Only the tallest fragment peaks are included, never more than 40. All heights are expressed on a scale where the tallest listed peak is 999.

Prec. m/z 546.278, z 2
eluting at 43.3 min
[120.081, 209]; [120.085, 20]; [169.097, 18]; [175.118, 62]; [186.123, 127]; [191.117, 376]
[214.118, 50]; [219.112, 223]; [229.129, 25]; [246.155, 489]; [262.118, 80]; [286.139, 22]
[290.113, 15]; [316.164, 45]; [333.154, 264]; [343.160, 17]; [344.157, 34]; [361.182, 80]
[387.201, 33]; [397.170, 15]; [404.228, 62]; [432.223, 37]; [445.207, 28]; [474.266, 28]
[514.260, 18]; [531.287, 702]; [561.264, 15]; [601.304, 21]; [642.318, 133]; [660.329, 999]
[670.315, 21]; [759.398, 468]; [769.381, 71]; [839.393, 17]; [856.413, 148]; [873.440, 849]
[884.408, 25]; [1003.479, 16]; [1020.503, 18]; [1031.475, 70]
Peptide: AFNVEGLDAR
Conf.: confident, 99%
Share of listed intensity explained: 93%
Bond coverage: 9 of 9
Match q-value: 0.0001
Protein's organism: Staphylococcus aureus
Residues the ladder does not order: none
Annotation: {"y1": 175.118, "y2": 246.155, "y3": 361.182, "y4": 474.266, "y5": 531.287, "y6": 660.329, "y7": 759.398, "y8": 873.440, "y9": 1020.503, "b2": 219.112, "b3": 333.154, "b4": 432.223, "b5": 561.264, "y2-17": 229.129, "y3-17": 344.157, "y5-17": 514.260, "y6-18": 642.318, "y8-17": 856.413, "y9-17": 1003.479, "a2": 191.117, "a4": 404.228, "int(NV-28)": 186.123, "int(NV)": 214.118, "int(FN)": 262.118, "int(VEG)": 286.139, "int(NVE)": 343.160, "F immonium": 120.081}

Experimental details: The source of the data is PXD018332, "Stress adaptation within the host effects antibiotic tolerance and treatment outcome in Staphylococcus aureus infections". Origin (species): Staphylococcus aureus. The sample: extract: insoluble protein fraction, trypsin digest. The protease used was trypsin. Instrument of acquisition: Q Exactive.